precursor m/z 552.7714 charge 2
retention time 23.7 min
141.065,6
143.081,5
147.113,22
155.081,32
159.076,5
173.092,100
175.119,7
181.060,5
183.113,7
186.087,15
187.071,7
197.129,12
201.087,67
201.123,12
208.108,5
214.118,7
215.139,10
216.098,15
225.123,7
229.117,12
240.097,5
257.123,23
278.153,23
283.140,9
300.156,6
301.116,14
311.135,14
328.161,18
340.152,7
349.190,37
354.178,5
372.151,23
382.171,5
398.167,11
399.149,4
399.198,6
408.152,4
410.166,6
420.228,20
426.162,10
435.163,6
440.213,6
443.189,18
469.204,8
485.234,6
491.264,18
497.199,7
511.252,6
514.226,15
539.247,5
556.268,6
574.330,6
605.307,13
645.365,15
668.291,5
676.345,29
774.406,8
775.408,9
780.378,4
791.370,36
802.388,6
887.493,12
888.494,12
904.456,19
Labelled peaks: 147.113 y(1); 278.153 y(2); 349.190 y(3); 420.228 y(4); 491.264 y(5); 605.307 y(6); 676.345 y(7); 791.370 y(8); 904.456 y(9); 201.087 b(2); 668.291 b(7)-NH3; 173.092 a(2); 143.081 int. AA; 159.076 int. DA-CO; 186.087 int. AN; 187.071 int. DA; 201.123 int. LD-CO; 214.118 int. AAA; 229.117 int. LD; 257.123 int. ANA; 300.156 int. LDA; 301.116 int. DAN; 328.161 int. ANAA; 372.151 int. DANA
Sequence: AELDANAAAMK, probability 99%
Modifications: none | Chemical formula: C45H77N13O17S | Precursor mass error: +0.1 ppm | Intensity explained: 61% | Bonds covered: 9 of 10 | Residues the ladder does not order: A1-E2

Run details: The sample was prepared from Madurella mycetomatis. Mycelia grown 7 days in iron-deplete medium, ground in liquid nitrogen, SDS lysis, FASP tryptic digest; 250 ng peptides on Dionex RSLCnano with Q Exactive, 2 h 13 min gradient, Top15 DDA; Proteome Discoverer search. Conditions of this sample: strain: MM55; material: mycelia; treatment: iron limitation; time: 7 days; medium: iron-deplete yeast nitrogen base with glucose and glutamine, pH 6.5; extract: SDS lysate, FASP tryptic digest. Cleaved with trypsin. Spectra from Q Exactive, fragmentation method HCD.